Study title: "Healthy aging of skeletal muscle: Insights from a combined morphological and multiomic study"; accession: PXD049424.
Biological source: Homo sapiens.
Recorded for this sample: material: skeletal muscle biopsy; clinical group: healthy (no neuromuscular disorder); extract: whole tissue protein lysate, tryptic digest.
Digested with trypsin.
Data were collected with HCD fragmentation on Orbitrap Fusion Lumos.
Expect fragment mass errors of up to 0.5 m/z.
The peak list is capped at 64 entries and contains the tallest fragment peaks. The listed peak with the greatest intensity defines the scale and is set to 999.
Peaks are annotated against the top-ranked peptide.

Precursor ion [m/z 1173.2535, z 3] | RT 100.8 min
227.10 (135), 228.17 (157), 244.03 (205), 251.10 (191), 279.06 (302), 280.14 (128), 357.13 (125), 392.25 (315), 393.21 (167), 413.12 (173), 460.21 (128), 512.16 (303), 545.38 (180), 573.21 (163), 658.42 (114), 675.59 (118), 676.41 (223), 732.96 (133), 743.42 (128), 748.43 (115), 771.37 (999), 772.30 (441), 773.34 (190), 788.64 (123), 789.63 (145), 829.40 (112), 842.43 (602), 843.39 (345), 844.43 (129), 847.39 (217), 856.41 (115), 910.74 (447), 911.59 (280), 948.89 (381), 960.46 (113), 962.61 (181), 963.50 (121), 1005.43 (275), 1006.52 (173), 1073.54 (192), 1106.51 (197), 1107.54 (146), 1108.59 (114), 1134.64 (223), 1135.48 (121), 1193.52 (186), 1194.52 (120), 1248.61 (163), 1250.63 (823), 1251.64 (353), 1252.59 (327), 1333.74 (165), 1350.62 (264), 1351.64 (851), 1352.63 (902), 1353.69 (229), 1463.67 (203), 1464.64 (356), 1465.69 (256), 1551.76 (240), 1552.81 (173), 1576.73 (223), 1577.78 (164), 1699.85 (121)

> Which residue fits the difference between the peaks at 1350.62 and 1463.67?
Delta = 113.05; match: leucine or isoleucine (L/I) (residue mass 113.08).

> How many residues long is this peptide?
Length: 32 residues.

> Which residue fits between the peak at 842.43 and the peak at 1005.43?
The interval measures 163.00 and matches tyrosine (Y), residue mass 163.06.

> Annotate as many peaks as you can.
  251.10 a2
  279.06 b2
  392.25 b3
  545.38 y5
  748.43 b6
  771.37 y7
  772.30 y7 13C
  829.40 b7-H2O
  842.43 y8
  843.39 y8 13C
  847.39 b7
  910.74 b16^2
  962.61 b8 or y18-H2O^2
  1005.43 y9
  1006.52 y9 13C
  1106.51 y10
  1107.54 y10 13C
  1134.64 b20^2 or b10
  1193.52 y11
  1194.52 y11 13C
  1248.61 b23-NH3^2 or b23-H2O^2
  1250.63 y12
  1251.64 y12 13C
  1350.62 b12
  1351.64 y13
  1352.63 y13 13C
  1463.67 b13
  1464.64 y14
  1465.69 y14 13C
  1551.76 y15
  1552.81 y15 13C
  1576.73 b14
  1577.78 b14 13C

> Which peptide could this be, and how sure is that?
MFIIDKVDGDICLLNEFSITGSTYAPEGEVLK 99%